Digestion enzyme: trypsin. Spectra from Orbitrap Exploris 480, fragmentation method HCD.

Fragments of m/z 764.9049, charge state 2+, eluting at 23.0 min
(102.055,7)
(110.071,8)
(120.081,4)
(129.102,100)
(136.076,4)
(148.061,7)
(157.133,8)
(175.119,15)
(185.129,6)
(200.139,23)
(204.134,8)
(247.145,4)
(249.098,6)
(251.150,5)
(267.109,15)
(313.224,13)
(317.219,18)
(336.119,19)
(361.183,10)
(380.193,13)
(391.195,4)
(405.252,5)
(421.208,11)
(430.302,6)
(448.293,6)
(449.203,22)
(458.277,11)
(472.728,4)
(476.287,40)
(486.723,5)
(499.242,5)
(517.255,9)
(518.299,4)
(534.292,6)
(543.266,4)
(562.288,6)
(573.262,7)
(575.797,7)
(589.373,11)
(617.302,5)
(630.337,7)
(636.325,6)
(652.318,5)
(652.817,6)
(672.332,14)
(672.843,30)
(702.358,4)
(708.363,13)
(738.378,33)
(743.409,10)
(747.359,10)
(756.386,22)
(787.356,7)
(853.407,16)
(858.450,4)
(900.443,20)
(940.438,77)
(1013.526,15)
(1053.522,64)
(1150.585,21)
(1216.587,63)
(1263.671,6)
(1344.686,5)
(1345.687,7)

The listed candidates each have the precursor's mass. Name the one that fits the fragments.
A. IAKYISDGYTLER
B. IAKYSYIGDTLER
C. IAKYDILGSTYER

Answer: A
Matching the b and y ions to the spectrum gives 14 for A, 10 for B and 9 for C.

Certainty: 99%
Marked peaks: 102.06 imm. E, 136.08 imm. Y, 157.13 a2, 175.12 y1, 185.13 b2, 200.14 internal AK, 313.22 b3, 336.12 internal DGY, 361.18 y6-NH3^2, 405.25 internal KYI, 448.29 a4, 458.28 b4-H2O, 476.29 b4, 518.30 y4, 589.37 b5, 672.84 y11^2, 708.36 y12^2, 738.38 y6, 756.39 prec-NH3^2, 853.41 y7, 940.44 y8, 1053.52 y9, 1216.59 y10, 1344.69 y11, 1345.69 y11 M+1
Apparently also in the isolation window: EHIHILDVPDGER [z=2] - 267.11 b2, 380.19 b3, 517.26 b4, 573.26 y5, 630.34 b5, 672.33 y6, 787.36 y7, 858.45 b7, 900.44 y8, 1013.53 y9, 1150.59 y10, 1263.67 y11